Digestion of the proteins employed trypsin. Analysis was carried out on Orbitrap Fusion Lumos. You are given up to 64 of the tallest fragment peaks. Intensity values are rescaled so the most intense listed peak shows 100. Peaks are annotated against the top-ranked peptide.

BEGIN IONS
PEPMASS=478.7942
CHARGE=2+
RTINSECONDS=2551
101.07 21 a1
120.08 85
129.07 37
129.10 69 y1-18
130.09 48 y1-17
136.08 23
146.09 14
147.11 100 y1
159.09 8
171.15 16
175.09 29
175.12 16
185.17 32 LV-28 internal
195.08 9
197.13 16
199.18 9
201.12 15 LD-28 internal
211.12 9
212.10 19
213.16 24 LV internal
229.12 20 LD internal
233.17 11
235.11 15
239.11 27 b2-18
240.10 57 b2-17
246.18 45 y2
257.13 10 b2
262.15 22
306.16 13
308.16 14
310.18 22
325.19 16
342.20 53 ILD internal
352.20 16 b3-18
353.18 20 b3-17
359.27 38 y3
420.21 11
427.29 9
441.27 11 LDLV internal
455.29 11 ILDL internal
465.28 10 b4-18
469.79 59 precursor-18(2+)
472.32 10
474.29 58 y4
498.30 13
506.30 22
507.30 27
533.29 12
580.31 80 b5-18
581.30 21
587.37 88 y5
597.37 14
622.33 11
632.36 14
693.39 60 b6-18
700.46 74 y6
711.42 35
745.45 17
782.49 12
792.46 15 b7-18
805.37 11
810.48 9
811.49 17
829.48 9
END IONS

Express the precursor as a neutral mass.
The neutral mass is 955.574 Da, from (m/z − 1.00728) × 2.

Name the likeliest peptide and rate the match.
QQILDLVK - secure, 99%

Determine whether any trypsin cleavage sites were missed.
Missed cleavages: none.